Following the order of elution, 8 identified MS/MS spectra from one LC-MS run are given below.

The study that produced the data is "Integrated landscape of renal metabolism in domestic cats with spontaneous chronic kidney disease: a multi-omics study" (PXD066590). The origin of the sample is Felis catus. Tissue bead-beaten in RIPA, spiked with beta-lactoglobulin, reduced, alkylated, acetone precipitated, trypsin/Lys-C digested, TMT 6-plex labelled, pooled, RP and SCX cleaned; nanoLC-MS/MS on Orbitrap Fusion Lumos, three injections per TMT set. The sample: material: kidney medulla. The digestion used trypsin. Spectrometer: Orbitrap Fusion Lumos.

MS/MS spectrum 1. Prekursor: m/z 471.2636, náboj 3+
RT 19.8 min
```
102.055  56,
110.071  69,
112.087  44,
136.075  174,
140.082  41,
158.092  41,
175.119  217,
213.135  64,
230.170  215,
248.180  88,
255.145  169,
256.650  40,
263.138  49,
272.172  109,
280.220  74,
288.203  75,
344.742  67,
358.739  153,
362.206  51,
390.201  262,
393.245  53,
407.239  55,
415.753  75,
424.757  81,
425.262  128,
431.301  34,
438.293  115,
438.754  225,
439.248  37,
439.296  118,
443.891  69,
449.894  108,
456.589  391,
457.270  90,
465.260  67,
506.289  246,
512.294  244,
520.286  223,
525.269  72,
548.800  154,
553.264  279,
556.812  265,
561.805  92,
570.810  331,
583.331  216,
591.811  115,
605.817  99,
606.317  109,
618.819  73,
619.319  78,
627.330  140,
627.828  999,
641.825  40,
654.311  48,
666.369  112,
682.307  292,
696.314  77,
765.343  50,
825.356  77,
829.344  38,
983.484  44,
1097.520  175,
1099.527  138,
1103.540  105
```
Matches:
* [+229.1629]-K[+229.1629]EC[+57.0215]YTPR | almost certain, 99%
Marked peaks: 102.06: E immonium, 112.09: R-NH3 immonium, 136.08: Y immonium, 158.09: y1-NH3, 175.12: y1, 230.17: whole tag, 255.15: y2-NH3, 272.17: y2, 358.74: b2++, 438.75: b3++, 465.26: parent-H2O+++, 520.29: b4++, 561.81: b5-H2O++, 570.81: b5++, 696.31: y5, 825.36: y6
Likely also present: [+229.1629]-C[+57.0215]YEM[+15.9949]ASHLR, charge 3, m/z 471.23; its peaks: 288.20: y2, 425.26: y3, 512.29: y4, 553.26: b2, 583.33: y5, 682.31: b3, 829.34: b4

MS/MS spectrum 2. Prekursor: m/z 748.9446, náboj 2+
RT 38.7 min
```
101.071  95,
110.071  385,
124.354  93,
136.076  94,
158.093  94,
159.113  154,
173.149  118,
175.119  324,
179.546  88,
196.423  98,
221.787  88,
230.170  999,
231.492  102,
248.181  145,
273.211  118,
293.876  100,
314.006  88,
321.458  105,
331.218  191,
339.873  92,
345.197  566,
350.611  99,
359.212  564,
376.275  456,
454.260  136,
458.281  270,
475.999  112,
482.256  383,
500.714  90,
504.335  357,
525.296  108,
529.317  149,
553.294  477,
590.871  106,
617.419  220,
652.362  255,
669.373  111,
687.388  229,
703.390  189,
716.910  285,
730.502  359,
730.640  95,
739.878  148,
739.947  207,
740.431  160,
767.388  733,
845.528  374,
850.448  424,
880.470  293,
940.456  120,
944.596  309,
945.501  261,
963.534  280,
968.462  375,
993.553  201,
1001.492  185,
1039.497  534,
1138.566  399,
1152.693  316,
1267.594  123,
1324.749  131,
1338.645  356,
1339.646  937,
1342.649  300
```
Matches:
* [+229.1629]-DHAVDLIQK[+229.1629] | almost certain, 99%
Marked peaks: 101.07: Q immonium, 110.07: H immonium, 230.17: whole tag, 345.20: b1, 376.28: y1, 454.26: a2, 482.26: b2, 504.34: y2, 525.30: a3, 553.29: b3, 617.42: y3, 652.36: b4, 730.50: y4, 739.95: parent-H2O++, 740.43: parent-NH3++, 767.39: b5, 845.53: y5, 880.47: b6, 944.60: y6, 993.55: b7, 1152.69: y8
Likely also present: [+229.1629]-EVAGTYLC[+57.0215]QAR, charge 2, m/z 748.89; its peaks: 175.12: y1, 458.28: b2, 529.32: b3, 687.39: b5, 850.45: b6, 963.53: b7, 968.46: y8, 1039.50: y9, 1138.57: y10

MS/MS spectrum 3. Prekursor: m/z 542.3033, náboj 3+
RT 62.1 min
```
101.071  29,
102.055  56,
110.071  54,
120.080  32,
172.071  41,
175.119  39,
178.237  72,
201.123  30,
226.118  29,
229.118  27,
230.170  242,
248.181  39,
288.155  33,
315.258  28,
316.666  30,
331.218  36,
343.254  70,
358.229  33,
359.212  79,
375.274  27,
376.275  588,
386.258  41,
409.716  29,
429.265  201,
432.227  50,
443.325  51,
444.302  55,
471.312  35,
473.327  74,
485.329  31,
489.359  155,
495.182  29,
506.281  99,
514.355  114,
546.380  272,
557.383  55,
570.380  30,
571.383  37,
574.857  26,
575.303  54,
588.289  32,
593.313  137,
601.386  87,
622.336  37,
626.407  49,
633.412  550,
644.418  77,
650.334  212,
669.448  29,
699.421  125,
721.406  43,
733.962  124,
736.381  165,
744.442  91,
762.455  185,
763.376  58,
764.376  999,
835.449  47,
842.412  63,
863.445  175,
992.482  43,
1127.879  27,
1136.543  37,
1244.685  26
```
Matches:
* [+229.1629]-EFSGNVESGLK[+229.1629] | almost certain, 99%
Marked peaks: 102.06: E immonium, 120.08: F immonium, 172.07: int GN, 201.12: int VE-CO, 229.12: int VE, 230.17: whole tag, 331.22: a1, 359.21: b1, 376.28: y1, 489.36: y2, 506.28: b2, 546.38: y3, 575.30: b3-H2O, 593.31: b3, 622.34: a4, 633.41: y4, 650.33: b4, 736.38: a5, 744.44: y5-H2O, 762.46: y5, 764.38: b5, 835.45: a6, 863.45: b6, 992.48: b7, 1136.54: b9

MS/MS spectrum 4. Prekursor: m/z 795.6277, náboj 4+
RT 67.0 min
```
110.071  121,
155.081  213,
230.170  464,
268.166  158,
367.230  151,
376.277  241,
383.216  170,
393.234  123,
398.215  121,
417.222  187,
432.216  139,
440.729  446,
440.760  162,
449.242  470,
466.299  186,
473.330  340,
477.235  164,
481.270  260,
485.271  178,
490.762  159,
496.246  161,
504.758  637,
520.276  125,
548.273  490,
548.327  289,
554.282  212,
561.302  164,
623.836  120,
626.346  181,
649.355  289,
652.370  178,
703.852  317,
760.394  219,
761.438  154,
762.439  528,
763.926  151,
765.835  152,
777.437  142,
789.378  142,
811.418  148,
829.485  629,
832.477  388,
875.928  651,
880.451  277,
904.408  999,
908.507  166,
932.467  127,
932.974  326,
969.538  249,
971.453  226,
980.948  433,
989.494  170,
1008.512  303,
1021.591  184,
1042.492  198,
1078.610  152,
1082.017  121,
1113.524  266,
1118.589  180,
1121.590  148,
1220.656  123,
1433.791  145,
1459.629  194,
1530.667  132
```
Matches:
* [+229.1629]-SC[+57.0215]APGSDPNSNLC[+57.0215]ALC[+57.0215]IGDERGENK[+229.1629] | almost certain, 99%
Marked peaks: 230.17: whole tag, 376.28: y1, 449.24: a2, 477.24: b2, 481.27: y6++, 520.28: a3, 548.27: b3, 623.84: y9++, 703.85: y10++, 760.39: y11++, 789.38: b6, 875.93: y13++, 904.41: b7, 932.47: y14++, 989.49: y15++
Likely also present: [+229.1629]-HVNGQDQIVPGLYAC[+57.0215]GEAAC[+57.0215]ASVHGANR, charge 4, m/z 795.89; its peaks: 417.22: y4, 466.30: b2, 554.28: y5, 811.42: y8, 880.45: b6, 971.45: y9, 1008.51: b7, 1042.49: y10, 1113.52: y11, 1121.59: b8, 1459.63: y14, 1530.67: y15

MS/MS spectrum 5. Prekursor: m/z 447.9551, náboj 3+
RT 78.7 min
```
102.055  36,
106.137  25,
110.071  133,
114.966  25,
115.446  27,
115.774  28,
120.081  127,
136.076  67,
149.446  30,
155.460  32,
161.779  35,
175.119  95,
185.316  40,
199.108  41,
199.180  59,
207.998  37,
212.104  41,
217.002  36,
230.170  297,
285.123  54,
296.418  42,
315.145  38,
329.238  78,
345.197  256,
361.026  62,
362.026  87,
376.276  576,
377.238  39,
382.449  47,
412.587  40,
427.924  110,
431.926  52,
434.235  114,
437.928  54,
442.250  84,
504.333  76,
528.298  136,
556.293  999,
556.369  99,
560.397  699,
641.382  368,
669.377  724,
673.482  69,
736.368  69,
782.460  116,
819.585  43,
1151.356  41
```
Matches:
* [+229.1629]-DPNIIIAK[+229.1629] | almost certain, 99%
Marked peaks: 212.10: int PN, 230.17: whole tag, 345.20: b1, 376.28: y1, 442.25: b2, 528.30: a3, 556.29: b3, 560.40: y3, 641.38: a4, 669.38: b4, 673.48: y4, 782.46: b5

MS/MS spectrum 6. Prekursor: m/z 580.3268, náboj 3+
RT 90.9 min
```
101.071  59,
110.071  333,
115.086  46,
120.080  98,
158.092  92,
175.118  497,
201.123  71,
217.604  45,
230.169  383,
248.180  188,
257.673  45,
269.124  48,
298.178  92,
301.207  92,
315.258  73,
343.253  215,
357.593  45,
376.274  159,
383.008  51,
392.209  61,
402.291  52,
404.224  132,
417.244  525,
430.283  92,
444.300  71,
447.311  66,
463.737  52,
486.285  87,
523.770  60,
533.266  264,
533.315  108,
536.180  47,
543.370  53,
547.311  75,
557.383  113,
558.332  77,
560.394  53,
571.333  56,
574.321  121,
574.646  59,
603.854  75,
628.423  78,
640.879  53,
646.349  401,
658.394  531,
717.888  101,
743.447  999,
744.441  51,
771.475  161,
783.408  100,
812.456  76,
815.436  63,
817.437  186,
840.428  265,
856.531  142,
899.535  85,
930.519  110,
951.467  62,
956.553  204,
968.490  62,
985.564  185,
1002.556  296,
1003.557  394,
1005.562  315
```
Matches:
* [+229.1629]-SLLDLQGHLEAASR | almost certain, 98%
Marked peaks: 101.07: Q immonium, 110.07: H immonium, 158.09: y1-NH3, 175.12: y1, 230.17: whole tag, 392.21: y7++, 402.29: a2, 404.22: y4, 430.28: b2, 533.27: y5, 543.37: b3, 547.31: b8++, 574.32: parent-H2O+++, 574.65: parent-NH3+++, 603.85: b9++, 646.35: y6, 658.39: b4, 771.48: b5, 783.41: y7, 840.43: y8, 899.54: b6, 951.47: y9-NH3, 956.55: b7, 968.49: y9

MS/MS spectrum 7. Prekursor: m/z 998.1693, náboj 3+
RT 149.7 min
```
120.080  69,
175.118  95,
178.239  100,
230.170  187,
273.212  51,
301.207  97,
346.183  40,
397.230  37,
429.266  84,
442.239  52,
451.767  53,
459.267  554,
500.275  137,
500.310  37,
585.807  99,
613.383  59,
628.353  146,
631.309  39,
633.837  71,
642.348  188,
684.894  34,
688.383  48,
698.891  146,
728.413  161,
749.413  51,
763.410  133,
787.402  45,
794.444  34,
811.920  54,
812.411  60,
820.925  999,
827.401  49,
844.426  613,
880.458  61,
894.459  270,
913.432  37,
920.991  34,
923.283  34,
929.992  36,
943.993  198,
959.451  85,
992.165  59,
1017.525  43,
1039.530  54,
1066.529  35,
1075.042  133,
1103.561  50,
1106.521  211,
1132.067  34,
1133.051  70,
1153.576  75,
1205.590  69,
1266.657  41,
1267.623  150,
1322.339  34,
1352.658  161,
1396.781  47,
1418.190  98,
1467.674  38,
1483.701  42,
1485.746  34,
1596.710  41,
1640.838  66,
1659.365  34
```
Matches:
* [+229.1629]-AQALDRDGNLIEDFVFDGGVGDIGNR | almost certain, 99%
Marked peaks: 120.08: F immonium, 175.12: y1, 230.17: whole tag, 273.21: a1, 301.21: b1, 346.18: y3, 429.27: b2, 442.24: y4-NH3, 459.27: y4, 500.28: b7++, 585.81: b9++, 613.38: b4, 631.31: y6, 633.84: b10-NH3++, 642.35: b10++, 698.89: b11++, 728.41: b5, 763.41: b12++, 787.40: y8, 811.92: b13-H2O++, 812.41: b13-NH3++, 820.93: b13++, 827.40: y9-NH3, 844.43: y9, 894.46: b14++, 943.99: b15++, 959.45: y10, 992.17: parent-H2O+++, 1017.53: b16++, 1039.53: b8-NH3, 1066.53: b17-NH3++, 1075.04: b17++, 1103.56: b18++, 1106.52: y11, 1132.07: b19++, 1133.05: y21++, 1153.58: b9-NH3, 1205.59: y12, 1266.66: b10-NH3, 1267.62: b22++, 1352.66: y13, 1396.78: b11, 1467.67: y14, 1640.84: b13

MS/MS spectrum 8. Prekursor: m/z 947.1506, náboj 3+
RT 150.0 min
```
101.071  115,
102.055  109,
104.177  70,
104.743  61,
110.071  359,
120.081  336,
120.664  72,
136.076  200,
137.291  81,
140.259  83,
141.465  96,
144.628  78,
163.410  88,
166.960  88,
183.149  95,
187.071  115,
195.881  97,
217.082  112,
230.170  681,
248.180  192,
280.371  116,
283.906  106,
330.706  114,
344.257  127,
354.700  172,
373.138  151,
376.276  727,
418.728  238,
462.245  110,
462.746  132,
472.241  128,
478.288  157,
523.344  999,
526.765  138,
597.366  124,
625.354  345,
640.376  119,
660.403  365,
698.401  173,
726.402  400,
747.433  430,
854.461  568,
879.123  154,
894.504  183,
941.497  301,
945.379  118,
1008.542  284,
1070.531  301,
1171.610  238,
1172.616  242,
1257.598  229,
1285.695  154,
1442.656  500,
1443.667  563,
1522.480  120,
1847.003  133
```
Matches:
* [+229.1629]-FTFTQSEADADILYNFSHFK[+229.1629] | almost certain, 99%
Marked peaks: 101.07: Q immonium, 102.06: E immonium, 110.07: H immonium, 120.08: F immonium, 136.08: Y immonium, 187.07: int AD, 217.08: int SE, 230.17: whole tag, 330.71: y3++, 373.14: int ADAD, 376.28: y1, 478.29: b2, 523.34: y2, 625.35: b3, 660.40: y3, 726.40: b4, 747.43: y4, 854.46: b5, 894.50: y5, 941.50: b6, 1008.54: y6, 1070.53: b7, 1171.61: y7, 1172.62: y7 iso1, 1442.66: b11, 1443.67: b11 iso1